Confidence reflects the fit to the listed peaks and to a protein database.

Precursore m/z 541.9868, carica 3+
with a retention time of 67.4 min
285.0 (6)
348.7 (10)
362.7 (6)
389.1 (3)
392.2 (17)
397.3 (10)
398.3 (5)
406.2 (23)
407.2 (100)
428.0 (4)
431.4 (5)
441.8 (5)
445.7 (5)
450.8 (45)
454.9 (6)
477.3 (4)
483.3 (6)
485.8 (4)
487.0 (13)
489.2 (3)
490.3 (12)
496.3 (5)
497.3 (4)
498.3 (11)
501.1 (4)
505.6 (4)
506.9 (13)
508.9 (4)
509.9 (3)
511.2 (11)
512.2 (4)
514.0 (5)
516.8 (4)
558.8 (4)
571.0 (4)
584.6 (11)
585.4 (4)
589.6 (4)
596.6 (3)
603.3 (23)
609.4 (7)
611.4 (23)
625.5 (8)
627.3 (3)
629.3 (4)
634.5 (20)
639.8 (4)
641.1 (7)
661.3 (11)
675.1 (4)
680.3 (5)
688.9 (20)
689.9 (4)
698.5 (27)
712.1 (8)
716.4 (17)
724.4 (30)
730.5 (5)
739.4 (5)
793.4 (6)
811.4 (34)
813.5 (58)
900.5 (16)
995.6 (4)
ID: FHGVAVLSPLLTIEK
Reliability: 0.99
Calculated monoisotopic mass: 1622.9396 Da | Precursor error: -0.6 ppm | Share of listed intensity explained: 63% | Observed mass: 1622.939 Da | Residues whose order the peaks leave open: F1-H2, G3-V6, T12-I13, E14-K15
Fragment ions: b2+ 285.0, b7++ 362.7, b8-H2O++ 397.3, b8++ 406.2, y7++ 407.2, y8++ 450.8, b9++ 454.9, y4+ 490.3, y9-H2O++ 498.3, b10++ 511.2, y5+ 603.3, b6+ 611.4, b13++ 675.1, y6-H2O+ 698.5, y6+ 716.4, b7+ 724.4, b8-H2O+ 793.4, b8+ 811.4, y7+ 813.5, y8+ 900.5, y9-H2O+ 995.6

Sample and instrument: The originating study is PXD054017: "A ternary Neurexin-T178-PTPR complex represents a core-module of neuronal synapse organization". The study's record names Mus musculus and Rattus norvegicus. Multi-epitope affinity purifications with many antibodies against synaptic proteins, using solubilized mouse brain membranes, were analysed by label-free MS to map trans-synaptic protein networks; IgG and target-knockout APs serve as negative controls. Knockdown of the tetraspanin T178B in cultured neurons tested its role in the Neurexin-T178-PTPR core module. Sample conditions: material: brain membrane fraction; treatment: affinity purification with anti-NRX1A; method: Orbitrap Elite, CID top10. The proteins were cleaved with trypsin. The data were collected using CID fragmentation. Fragments were measured at unit resolution, so match them within 0.5 m/z.